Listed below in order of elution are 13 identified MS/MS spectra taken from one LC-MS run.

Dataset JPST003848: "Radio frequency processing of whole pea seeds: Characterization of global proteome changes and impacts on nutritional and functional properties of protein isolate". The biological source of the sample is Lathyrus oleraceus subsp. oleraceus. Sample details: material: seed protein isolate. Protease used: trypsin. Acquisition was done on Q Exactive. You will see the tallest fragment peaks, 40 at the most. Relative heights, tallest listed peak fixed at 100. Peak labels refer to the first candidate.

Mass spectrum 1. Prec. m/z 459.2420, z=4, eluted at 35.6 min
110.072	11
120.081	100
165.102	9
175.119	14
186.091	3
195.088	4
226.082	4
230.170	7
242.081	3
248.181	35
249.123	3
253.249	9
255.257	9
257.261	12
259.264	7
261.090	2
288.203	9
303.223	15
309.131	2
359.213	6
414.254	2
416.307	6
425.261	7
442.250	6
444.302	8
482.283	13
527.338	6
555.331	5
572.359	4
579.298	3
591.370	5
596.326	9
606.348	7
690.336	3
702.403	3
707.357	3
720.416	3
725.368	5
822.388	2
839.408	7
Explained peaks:
immonium H	110.072
immonium F	120.081
y1	175.119
internal GH	195.088
intact tag	230.170
y2	288.203
internal NGH	309.131
y3	425.261
y4	482.283
y5-NH3	579.298
y5	596.326
b3	606.348
b4-NH3	702.403
y6-H2O	707.357
y6	725.368
y7-NH3	822.388
y7	839.408
Proposed peptide: [TMT6plex]-FQTLFENENGHIR, 99%
Theoretical neutral mass: 1832.9372 Da

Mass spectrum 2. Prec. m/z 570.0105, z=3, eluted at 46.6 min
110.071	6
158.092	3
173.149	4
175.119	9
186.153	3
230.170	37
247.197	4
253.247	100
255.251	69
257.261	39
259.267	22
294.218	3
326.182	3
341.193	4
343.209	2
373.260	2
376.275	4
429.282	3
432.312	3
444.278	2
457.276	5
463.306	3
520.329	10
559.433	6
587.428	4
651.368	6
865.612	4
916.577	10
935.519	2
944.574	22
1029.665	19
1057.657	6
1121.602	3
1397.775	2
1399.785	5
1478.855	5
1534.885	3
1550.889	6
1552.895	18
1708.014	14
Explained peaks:
intact tag	230.170
b1²⁺	294.218
y1	376.275
b4²⁺	444.278
y2	463.306
y3	520.329
a1	559.433
b1	587.428
y4	651.368
a5	916.577
y8	935.519
b5	944.574
a6	1029.665
b6	1057.657
y9	1121.602
p	1708.014
Proposed peptide: [TMT6plex]-K[TMT6plex]WGGGIMGSK[TMT6plex], 99%
Theoretical neutral mass: 1707.0110 Da

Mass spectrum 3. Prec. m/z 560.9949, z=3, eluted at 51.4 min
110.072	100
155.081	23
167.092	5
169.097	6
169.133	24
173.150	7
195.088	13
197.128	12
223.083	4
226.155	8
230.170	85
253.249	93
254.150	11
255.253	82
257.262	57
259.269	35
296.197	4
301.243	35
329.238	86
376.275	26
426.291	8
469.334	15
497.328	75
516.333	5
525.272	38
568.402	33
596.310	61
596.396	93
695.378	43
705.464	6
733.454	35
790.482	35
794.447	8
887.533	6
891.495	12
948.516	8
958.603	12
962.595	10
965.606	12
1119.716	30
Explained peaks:
immonium H	110.072
internal GP	155.081
internal HG-CO	167.092
internal PA	169.097
internal PV-CO	169.133
internal HG	195.088
internal PV	197.128
intact tag	230.170
internal GPV	254.150
internal PVV	296.197
a1	301.243
b1	329.238
y1	376.275
b2	426.291
a3	469.334
b3	497.328
y2	525.272
a4	568.402
y3	596.310
b4	596.396
y4	695.378
a5	705.464
b5	733.454
b6	790.482
y5	794.447
b7	887.533
y6	891.495
y7	948.516
Proposed peptide: [+229.1629]-VPAVHGPVVAC[+45.9877]K[+229.1629], 90%

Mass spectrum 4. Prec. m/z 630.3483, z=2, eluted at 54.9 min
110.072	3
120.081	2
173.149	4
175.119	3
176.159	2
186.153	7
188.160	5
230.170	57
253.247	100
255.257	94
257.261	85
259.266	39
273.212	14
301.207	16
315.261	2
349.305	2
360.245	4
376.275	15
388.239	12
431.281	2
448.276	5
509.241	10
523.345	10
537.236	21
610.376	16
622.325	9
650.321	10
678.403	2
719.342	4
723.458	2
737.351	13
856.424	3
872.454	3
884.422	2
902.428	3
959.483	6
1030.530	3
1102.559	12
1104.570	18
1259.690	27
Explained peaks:
immonium F	120.081
intact tag	230.170
a1	273.212
b1	301.207
a2	360.245
y1	376.275
b2	388.239
a3	509.241
y2	523.345
b3	537.236
y3	610.376
a4	622.325
b4	650.321
b5-H2O	719.342
y4	723.458
b5	737.351
a6	856.424
y5	872.454
b6	884.422
y6	959.483
p	1259.690
Proposed peptide: [+229.1629]-ASC[+45.9877]ISFK[+229.1629], 90%

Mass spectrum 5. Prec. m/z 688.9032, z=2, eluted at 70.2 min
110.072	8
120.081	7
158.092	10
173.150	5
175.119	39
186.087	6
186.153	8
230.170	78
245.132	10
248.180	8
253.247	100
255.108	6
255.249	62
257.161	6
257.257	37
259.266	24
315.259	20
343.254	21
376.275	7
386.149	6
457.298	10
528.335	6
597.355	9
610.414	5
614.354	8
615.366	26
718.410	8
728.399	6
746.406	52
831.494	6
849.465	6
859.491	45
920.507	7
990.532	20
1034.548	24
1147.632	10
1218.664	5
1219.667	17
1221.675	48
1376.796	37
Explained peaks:
y1-NH3	158.092
y1	175.119
intact tag	230.170
y2-NH3	257.161
a1	315.259
b1	343.254
b2	457.298
b3	528.335
b4-H2O	597.355
b4	615.366
a5	718.410
b5-H2O	728.399
b5	746.406
a6	831.494
y7	849.465
b6	859.491
y8	920.507
b7	990.532
y9	1034.548
p	1376.796
Proposed peptide: [TMT6plex]-INASMLMLVR, 99%
Theoretical neutral mass: 1375.7883 Da

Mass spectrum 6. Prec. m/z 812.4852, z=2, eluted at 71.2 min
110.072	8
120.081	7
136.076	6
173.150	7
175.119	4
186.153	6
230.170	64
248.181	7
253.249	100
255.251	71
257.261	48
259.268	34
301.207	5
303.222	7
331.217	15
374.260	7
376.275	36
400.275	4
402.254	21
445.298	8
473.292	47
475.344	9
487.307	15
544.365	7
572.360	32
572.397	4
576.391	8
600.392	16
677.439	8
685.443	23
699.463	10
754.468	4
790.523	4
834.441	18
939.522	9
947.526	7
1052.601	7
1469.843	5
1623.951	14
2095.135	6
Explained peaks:
intact tag	230.170
a1	303.222
b1	331.217
a2	374.260
y1	376.275
b2	402.254
a3	445.298
b3	473.292
y2	475.344
a4	544.365
b4	572.360
y3	576.391
y4	677.439
b5	685.443
y5	790.523
b6	834.441
y6	939.522
b7	947.526
y7	1052.601
p	1623.951
Proposed peptide: [+229.1629]-TAAVLC[+45.9877]LTTVK[+229.1629], 90%

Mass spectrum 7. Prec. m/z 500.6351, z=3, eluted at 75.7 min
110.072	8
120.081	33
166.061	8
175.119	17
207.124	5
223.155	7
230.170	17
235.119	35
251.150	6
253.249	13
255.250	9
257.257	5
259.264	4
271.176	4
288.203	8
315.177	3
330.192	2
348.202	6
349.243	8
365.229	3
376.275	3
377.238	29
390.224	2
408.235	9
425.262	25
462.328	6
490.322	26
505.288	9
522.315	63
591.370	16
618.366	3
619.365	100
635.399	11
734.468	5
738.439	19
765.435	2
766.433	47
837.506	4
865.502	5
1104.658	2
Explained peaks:
immonium H	110.072
immonium F	120.081
y1	175.119
internal PH-CO	207.124
internal HI-CO	223.155
intact tag	230.170
internal PH	235.119
internal HI	251.150
y2-NH3	271.176
y2	288.203
internal LPH	348.202
a1	349.243
b1	377.238
y3-NH3	408.235
y3	425.262
a2	462.328
b2	490.322
y4-NH3	505.288
y4	522.315
a3	591.370
y5-NH3	618.366
b3	619.365
y5	635.399
y6	734.468
a4	738.439
b4	766.433
a5	837.506
b5	865.502
Proposed peptide: [TMT6plex]-FLEFVLPHIR, 99%
Theoretical neutral mass: 1498.8863 Da

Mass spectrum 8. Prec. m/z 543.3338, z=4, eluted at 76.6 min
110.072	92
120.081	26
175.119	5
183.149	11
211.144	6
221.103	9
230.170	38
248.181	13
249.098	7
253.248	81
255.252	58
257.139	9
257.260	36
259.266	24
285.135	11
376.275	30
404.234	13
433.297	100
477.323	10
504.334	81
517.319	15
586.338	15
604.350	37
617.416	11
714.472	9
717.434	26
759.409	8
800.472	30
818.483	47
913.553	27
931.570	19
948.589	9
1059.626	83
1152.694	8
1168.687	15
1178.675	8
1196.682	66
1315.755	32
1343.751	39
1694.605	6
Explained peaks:
immonium H	110.072
immonium F	120.081
internal LP-CO	183.149
internal LP	211.144
intact tag	230.170
internal HF-CO	257.139
internal HF	285.135
y1	376.275
b2	404.234
y2	433.297
y3	504.334
b3	517.319
b4-H2O	586.338
b4	604.350
y4	617.416
y5	714.472
b5	717.434
b6-H2O	800.472
b6	818.483
b7-H2O	913.553
b7	931.570
b8	1059.626
a9	1168.687
b9-H2O	1178.675
b9	1196.682
a10	1315.755
b10	1343.751
Proposed peptide: [TMT6plex]-SSLSLTLQHFLPLAGK[TMT6plex], 99%
Theoretical neutral mass: 2169.2927 Da

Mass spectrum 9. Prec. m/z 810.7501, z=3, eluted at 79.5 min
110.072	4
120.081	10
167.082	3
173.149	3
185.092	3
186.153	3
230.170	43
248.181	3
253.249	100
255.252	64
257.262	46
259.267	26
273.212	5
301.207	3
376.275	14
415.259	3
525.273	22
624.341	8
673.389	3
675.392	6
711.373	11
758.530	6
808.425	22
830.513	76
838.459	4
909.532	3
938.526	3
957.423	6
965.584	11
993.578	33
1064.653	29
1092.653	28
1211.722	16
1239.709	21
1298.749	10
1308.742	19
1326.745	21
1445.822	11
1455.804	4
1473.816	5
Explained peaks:
immonium F	120.081
internal PS-H2O	167.082
internal PS	185.092
intact tag	230.170
a1	273.212
b1	301.207
y1	376.275
y2	525.273
y3	624.341
y4	711.373
y5	808.425
b4	830.513
y6	957.423
a5	965.584
b5	993.578
a6	1064.653
b6	1092.653
a7	1211.722
b7	1239.709
a8	1298.749
b8-H2O	1308.742
b8	1326.745
a9	1445.822
b9-H2O	1455.804
b9	1473.816
Proposed peptide: [+229.1629]-AGK[+229.1629]DYVFSFC[+45.9877]PSVC[+45.9877]K[+229.1629], 90%

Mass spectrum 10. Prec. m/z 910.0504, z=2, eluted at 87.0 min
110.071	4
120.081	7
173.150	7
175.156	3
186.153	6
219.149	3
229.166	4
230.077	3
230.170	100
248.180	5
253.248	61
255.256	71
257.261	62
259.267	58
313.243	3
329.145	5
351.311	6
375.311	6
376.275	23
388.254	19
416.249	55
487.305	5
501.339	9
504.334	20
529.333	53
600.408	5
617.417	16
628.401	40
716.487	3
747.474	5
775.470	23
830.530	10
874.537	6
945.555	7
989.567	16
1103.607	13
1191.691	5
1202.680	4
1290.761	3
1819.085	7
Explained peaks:
immonium F	120.081
internal DN	230.077
intact tag	230.170
internal VDN	329.145
y1	376.275
a1	388.254
b1	416.249
y2-NH3	487.305
a2	501.339
y2	504.334
b2	529.333
a3	600.408
y3	617.417
b3	628.401
y4	716.487
a4	747.474
b4	775.470
y5	830.530
b5	874.537
y6	945.555
b6	989.567
b7	1103.607
y8	1191.691
b8	1202.680
y9	1290.761
p	1819.085
Proposed peptide: [TMT6plex]-WLVFVDNVIQK[TMT6plex], 99%
Theoretical neutral mass: 1818.0809 Da

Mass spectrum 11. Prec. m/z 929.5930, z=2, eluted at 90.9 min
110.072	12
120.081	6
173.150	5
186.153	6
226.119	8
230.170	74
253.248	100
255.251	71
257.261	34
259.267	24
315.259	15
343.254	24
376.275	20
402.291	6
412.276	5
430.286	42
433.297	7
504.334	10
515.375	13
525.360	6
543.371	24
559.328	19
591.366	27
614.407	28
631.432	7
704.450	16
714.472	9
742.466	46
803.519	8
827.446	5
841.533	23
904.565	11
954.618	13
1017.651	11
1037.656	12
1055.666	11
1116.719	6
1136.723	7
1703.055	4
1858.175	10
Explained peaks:
intact tag	230.170
a1	315.259
b1	343.254
y1	376.275
a2	402.291
b2-H2O	412.276
b2	430.286
y2	504.334
a3	515.375
b3-H2O	525.360
b3	543.371
y3	591.366
b4	614.407
y4	704.450
a5	714.472
b5	742.466
y5	803.519
b6	841.533
y6	904.565
b7	954.618
y7	1017.651
b8-H2O	1037.656
b8	1055.666
y8	1116.719
b9-H2O	1136.723
p	1858.175
Proposed peptide: [TMT6plex]-LSIAQVLTVISQK[TMT6plex], 99%
Theoretical neutral mass: 1857.1705 Da

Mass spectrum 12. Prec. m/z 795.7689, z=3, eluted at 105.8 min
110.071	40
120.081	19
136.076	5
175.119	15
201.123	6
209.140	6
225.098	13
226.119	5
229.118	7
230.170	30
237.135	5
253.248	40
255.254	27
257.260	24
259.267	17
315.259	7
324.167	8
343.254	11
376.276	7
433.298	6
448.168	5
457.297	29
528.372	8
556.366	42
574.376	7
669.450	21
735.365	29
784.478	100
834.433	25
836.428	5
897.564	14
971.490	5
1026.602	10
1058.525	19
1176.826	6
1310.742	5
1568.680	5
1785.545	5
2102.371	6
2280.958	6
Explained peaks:
immonium H	110.071
y1	175.119
internal LS	201.123
internal HV-CO	209.140
internal SH	225.098
internal ID	229.118
intact tag	230.170
internal HV	237.135
a1	315.259
internal SHV	324.167
b1	343.254
internal VC[+45.9877]QA	448.168
b2	457.297
a3	528.372
b3	556.366
b4	669.450
y6	735.365
b5	784.478
y7	834.433
b6	897.564
y8	971.490
b7	1026.602
y9	1058.525
b10-NH3	1310.742
Proposed peptide: [+229.1629]-INVIDIESTLSHVC[+45.9877]QAVLR, 90%

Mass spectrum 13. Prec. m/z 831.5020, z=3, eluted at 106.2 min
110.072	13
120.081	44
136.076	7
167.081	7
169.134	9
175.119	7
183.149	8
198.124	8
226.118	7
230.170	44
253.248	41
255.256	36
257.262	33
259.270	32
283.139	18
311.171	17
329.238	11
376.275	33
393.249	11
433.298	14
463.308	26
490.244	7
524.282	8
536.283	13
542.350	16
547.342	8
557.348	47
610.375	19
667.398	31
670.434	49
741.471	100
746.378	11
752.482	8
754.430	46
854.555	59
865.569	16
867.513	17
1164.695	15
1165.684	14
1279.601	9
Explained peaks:
immonium F	120.081
y1	175.119
intact tag	230.170
b3	542.350
y7	746.378
b5	752.482
b6	865.569
Proposed peptide: [TMT6plex]-ALQPILPIFLQGLINGSAELR, 90%
Theoretical neutral mass: 2491.4729 Da